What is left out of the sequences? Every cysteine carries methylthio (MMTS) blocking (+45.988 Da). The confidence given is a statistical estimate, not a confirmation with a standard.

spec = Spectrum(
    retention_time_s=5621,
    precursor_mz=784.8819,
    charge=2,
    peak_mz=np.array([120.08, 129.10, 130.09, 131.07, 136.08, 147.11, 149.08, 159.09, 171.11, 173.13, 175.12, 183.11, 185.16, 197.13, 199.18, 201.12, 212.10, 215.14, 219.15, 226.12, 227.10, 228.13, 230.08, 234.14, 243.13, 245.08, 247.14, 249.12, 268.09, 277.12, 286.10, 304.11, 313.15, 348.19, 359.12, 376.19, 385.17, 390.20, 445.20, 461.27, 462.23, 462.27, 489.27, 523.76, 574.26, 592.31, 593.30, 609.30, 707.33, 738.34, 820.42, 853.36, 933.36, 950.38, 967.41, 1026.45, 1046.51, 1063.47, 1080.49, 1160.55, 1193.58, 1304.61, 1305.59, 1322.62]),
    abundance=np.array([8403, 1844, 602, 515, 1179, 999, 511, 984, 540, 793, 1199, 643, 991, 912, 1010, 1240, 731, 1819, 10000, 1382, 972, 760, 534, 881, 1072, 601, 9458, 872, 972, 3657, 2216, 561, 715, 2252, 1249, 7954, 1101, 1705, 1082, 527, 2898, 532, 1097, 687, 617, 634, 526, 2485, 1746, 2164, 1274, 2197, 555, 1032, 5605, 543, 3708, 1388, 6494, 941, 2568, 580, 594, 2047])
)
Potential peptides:
- VFEILNDEFNNSK (prob. 0.99)
Modifications: none | Formula: C70H105N17O24 | Mass error: -1.7 ppm | Explained intensity: 74% | Backbone bonds with an ion: 11 of 12 | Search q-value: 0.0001 | Protein: 2-oxoglutarate dehydrogenase, mitochondrial (AXG93_4188s1010, A0A176WDE6) | Position in protein: 570-582 | Species: Marchantia polymorpha | Order not fixed by the main ion series: V1-F2
Peak assignments: 147.11 = y1; 234.14 = y2; 348.19 = y3; 462.23 = y4; 609.30 = y5; 738.34 = y6; 853.36 = y7; 967.41 = y8; 1080.49 = y9; 1193.58 = y10; 1322.62 = y11; 247.14 = b2; 376.19 = b3; 489.27 = b4; 129.10 = y1-H2O; 130.09 = y1-NH3; 445.20 = y4-NH3; 950.38 = y8-NH3; 1063.47 = y9-NH3; 1304.61 = y11-H2O; 1305.59 = y11-NH3; 219.15 = a2; 461.27 = a4; 215.14 = int EI-CO; 228.13 = int LN; 230.08 = int ND; 243.13 = int EI; 245.08 = int DE; 249.12 = int FE-CO; 277.12 = int FE; 359.12 = int NDE; 390.20 = int FEI; 120.08 = immonium F

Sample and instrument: Sample species: Marchantia polymorpha. The peptides come from proteins digested with trypsin. Fragmentation: HCD; instrument: Orbitrap Exploris 480.